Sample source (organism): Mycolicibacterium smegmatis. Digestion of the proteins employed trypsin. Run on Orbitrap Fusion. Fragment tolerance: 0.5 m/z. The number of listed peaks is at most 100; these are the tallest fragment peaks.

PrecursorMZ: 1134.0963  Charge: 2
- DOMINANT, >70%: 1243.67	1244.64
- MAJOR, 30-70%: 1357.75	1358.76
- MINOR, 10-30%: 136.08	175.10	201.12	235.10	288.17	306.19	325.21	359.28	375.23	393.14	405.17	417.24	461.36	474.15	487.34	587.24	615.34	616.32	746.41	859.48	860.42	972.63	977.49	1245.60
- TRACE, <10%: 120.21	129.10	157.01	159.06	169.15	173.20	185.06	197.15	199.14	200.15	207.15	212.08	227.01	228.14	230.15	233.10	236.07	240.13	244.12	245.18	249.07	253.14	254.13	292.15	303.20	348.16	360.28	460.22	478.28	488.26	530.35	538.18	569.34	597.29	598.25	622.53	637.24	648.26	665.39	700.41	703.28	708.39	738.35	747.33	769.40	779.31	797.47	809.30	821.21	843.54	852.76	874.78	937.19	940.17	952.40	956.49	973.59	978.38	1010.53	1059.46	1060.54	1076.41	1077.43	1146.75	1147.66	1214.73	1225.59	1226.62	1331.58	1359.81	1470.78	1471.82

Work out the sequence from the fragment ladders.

Charge 2+ and m/z 1134.0963 put the neutral mass of the precursor at 2266.178 Da.

The y series is read from the C-terminus and starts from water plus a proton (19.018):
y1 175.10: +156.08 = R
y3 359.28: +184.18 = a gap that could be A + L/I, or P + S
y4 487.34: +128.06 = K/Q
y5 615.34: +128.00 = K/Q
y6 746.41: +131.07 = M
y7 859.48: +113.07 = L/I
y8 972.63: +113.15 = L/I
y9 1059.46: +86.83 = S
y10 1146.75: +87.29 = S
y11 1243.67: +96.92 = P
y12 1357.75: +114.08 = N
y13 1470.78: +113.03 = L/I
Interval from the last y ion to the full peptide (MH+): 796.41 = a stretch of undetermined residues

The b ladder begins at 1.007 (a proton) and is read from the N-terminus:
b2 235.10: +234.09 = a gap that could be A + Y, or F + S, or H + P, or M(+15.99) + S
b3 306.19: +71.09 = A
b4 393.14: +86.95 = S
b? 797.47: +404.33 = a stretch of undetermined residues

From these steps alone: [234.09]AS[404.33]LNPSSLLM(K/Q)(K/Q)[184.18]R. Read L as L or I.

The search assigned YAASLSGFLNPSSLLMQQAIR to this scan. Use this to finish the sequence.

YA accounts for the 234.09 gap (calc. 234.100).
LSGF accounts for the 404.33 gap (calc. 404.206).
AI accounts for the 184.18 gap (calc. 184.121).
Peptide mass: 2266.178 Da (calculated).

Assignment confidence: 0.99
Ions assigned:
| m/z | ion |
|---|---|
| 175.10 | y1+ |
| 359.28 | y3+ |
| 487.34 | y4+ |
| 615.34 | y5+ |
| 746.41 | y6+ |
| 859.48 | y7+ |
| 972.63 | y8+ |
| 1059.46 | y9+ |
| 1146.75 | y10+ |
| 1243.67 | y11+ |
| 622.53 | y11++ |
| 1357.75 | y12+ |
| 1470.78 | y13+ |
| 235.10 | b2+ |
| 306.19 | b3+ |
| 393.14 | b4+ |
| 797.47 | b8+ |
| 157.01 | y1-H2O+ |
| 597.29 | y5-H2O+ |
| 1225.59 | y11-H2O+ |
| 1226.62 | y11-NH3+ |
| 375.23 | b4-H2O+ |
| 779.31 | b8-H2O+ |
| 207.15 | a2+ |
| 478.28 | a5+ |
| 769.40 | a8+ |
| 288.17 | y2+ or b3-H2O+ |
| 120.21 | immonium F |
| 747.33 | y6+ isotope |
| 1244.64 | y11+ isotope |
| 1358.76 | y12+ isotope |